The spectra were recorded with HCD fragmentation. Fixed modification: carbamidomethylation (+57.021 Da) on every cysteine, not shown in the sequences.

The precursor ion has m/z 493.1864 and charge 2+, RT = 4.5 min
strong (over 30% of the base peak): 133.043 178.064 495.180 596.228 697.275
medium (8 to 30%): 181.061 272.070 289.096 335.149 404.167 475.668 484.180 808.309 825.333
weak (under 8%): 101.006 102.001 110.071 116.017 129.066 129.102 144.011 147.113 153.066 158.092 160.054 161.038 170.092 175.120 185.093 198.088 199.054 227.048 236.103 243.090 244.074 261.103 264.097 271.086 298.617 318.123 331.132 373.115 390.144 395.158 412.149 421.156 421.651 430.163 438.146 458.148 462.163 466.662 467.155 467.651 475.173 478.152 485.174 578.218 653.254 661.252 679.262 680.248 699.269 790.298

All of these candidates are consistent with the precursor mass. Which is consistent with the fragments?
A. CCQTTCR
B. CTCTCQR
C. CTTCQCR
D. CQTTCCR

CQTTCCR, candidate D.

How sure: 0.99
Assignments: 175.120 y1 | 335.149 y2 | 495.180 y3 | 596.228 y4 | 298.617 y4²⁺ | 697.275 y5 | 825.333 y6 | 289.096 b2 | 390.144 b3 | 158.092 y1-NH3 | 318.123 y2-NH3 | 478.152 y3-NH3 | 578.218 y4-H2O | 679.262 y5-H2O | 680.248 y5-NH3 | 808.309 y6-NH3 | 404.167 y6-H2O²⁺ | 271.086 b2-H2O | 272.070 b2-NH3 | 373.115 b3-NH3 | 133.043 a1 | 261.103 a2 | 484.180 precursor-H2O²⁺